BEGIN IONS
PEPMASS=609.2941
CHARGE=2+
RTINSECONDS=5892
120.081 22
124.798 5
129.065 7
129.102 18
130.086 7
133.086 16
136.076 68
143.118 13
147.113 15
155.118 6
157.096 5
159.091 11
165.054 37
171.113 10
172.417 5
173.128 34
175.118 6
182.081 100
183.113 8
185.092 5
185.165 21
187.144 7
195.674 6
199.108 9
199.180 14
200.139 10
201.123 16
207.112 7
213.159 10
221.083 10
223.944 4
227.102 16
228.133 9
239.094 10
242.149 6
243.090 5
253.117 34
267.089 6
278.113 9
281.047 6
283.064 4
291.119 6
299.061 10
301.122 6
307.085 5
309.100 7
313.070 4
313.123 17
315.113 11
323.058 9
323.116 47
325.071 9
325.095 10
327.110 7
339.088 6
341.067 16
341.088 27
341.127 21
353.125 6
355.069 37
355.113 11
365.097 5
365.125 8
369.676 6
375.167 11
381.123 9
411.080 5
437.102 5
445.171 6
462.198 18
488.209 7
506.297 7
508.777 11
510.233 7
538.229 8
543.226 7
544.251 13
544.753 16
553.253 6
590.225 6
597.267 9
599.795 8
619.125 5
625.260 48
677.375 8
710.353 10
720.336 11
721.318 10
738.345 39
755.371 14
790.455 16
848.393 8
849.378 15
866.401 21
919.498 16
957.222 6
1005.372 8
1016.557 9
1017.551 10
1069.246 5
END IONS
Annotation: y1 (182.08) | y2 (253.12) | b2 (185.09) | b4 (462.20) | b5 (625.26) | b6 (738.35) | b7 (866.40) | b4-NH3 (445.17) | b6-H2O (720.34) | b6-NH3 (721.32) | b7-H2O (848.39) | b7-NH3 (849.38) | a2 (157.10) | a5 (597.27) | a6 (710.35) | int(PYN) (375.17) | int(PYNY) (538.23) | Imm-Y (136.08)
Matches:
#1 SPYNYLQVAY [high, 99%]
Formula: C58H80N12O17
Precursor error: -2.3 ppm
Bond coverage: 7 of 9
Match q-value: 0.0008
From protein: Prolyl 3-hydroxylase 1 (P3H1, Q32P28)
Residues: 144-153
Organism: Homo sapiens
Precursor neutral mass: 1216.574 Da
Termini: one end was not made by the enzyme
Residues the ladder does not order: S1-P2, Y3-N4

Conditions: Source organism: Homo sapiens. The sample: strain: hTERT ipn02.3 2lambda Schwann cell line; material: cultured Schwann cells; genotype: NF2 knockout; clone: NF2 knockout clone 3; medium: DMEM with 10% fetal bovine serum; extract: multiplexed kinase inhibitor bead (MIB) enrichment. For digestion, trypsin was used. Instrument: Q Exactive HF; fragmentation: HCD.